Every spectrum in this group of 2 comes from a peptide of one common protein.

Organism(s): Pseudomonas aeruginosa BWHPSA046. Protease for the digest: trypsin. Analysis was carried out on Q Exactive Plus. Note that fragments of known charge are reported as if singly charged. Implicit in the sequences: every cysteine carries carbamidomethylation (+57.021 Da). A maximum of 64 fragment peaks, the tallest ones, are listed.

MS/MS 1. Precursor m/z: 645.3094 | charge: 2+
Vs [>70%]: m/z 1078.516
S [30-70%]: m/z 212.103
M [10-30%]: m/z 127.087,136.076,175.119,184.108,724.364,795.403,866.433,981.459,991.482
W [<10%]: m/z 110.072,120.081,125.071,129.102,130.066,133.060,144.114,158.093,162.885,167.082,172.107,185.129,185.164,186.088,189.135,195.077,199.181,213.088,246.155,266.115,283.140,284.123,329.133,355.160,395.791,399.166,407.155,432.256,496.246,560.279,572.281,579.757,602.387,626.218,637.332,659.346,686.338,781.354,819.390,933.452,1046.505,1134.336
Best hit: PNPDAASSFVER
Reliability: very strong
Assigned peaks: 120.081 [immonium F] | 158.093 [y1-NH3] | 175.119 [y1] | 184.108 [a2] | 195.077 [b2-NH3] | 212.103 [b2] | 213.088 [int PD] | 284.123 [int PDA] | 355.160 [int PDAA] | 407.155 [b4-NH3] | 637.332 [y5] | 724.364 [y6] | 795.403 [y7] | 866.433 [y8] | 981.459 [y9] | 1078.516 [y10]

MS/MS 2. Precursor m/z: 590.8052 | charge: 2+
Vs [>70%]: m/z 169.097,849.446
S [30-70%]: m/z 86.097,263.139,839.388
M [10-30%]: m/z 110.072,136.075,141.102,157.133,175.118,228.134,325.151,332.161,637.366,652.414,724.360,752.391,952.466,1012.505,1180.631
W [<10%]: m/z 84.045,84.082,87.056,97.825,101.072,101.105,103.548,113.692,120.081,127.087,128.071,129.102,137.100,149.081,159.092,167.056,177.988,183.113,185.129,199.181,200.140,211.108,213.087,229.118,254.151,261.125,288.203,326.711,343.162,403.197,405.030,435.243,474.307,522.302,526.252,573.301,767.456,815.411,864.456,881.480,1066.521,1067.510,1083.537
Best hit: PAYPDYVSIR
Reliability: very strong
Assigned peaks: 86.097 [immonium L/I] | 136.075 [immonium Y] | 141.102 [a2] | 169.097 [b2] | 175.118 [y1] | 213.087 [int PD] | 261.125 [int YP] | 263.139 [int YV] | 288.203 [y2] | 332.161 [b3] | 474.307 [y4] | 637.366 [y5] | 752.391 [y6] | 849.446 [y7] | 1012.505 [y8] | 1066.521 [y9-NH3] | 1083.537 [y9]

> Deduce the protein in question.
NAD-specific glutamate dehydrogenase (gdhB, Q9HZE0).